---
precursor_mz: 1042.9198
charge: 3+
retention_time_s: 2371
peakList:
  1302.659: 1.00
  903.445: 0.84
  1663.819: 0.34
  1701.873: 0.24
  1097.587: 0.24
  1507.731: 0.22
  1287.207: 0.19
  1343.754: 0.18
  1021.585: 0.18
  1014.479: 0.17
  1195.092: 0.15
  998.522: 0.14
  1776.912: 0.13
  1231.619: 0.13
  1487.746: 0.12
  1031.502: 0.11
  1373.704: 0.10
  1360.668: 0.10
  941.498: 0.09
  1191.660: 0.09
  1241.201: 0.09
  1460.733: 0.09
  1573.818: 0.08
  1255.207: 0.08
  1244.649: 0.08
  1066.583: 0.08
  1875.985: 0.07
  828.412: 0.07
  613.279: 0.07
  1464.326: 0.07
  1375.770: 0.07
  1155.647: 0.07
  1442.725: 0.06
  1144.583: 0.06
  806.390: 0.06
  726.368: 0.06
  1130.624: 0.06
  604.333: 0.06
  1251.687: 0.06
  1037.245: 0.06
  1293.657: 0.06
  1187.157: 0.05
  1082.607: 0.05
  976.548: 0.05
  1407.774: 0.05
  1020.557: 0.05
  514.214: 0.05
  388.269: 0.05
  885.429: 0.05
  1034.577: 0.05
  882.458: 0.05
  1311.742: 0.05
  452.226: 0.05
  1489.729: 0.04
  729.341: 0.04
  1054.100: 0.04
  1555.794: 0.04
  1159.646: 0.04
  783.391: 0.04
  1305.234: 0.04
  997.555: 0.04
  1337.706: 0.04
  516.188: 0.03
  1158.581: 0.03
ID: AQLQLAEIKHARLAM(ox)VGFLGFAVQAAATGK
Confidence: 99%
Other possibilities: n/a
PTMs: oxidation on M15 | Formula: C141H232N40O38S | Backbone bonds with an ion: 15 of 29 | Measured neutral mass: 3125.738 Da | Stretches of unproven order: A1-Q2, H10-V16, G17-F18, F21-A22, A25-K30
Identified fragments: y11 = 1020.557 | y14 = 1337.706 | y21^2+ = 1066.583 | y22^2+ = 1130.624 | y23^2+ = 1187.157 | y24^2+ = 1251.687 | y25^2+ = 1287.207 | y26^2+ = 1343.754 | y27^2+ = 1407.774 | y28^2+ = 1464.326 | y28^3+ = 976.548 | b18^2+ = 997.555 | b19^2+ = 1054.100 | b20^2+ = 1082.607 | b22^2+ = 1191.660 | b23^2+ = 1241.201 | b24^2+ = 1305.234 | y21-CH4SO^2+ = 1034.577 | y25-CH4SO^2+ = 1255.207 | y26-CH4SO^2+ = 1311.742 | parent-CH4SO^3+ = 1021.585 | parent-NH3^3+ = 1037.245

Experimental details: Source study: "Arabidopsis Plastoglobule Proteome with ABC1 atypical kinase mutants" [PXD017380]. Sample origin: Arabidopsis thaliana. Enzyme used for proteolysis: trypsin. For these measurements the instrument was Q Exactive.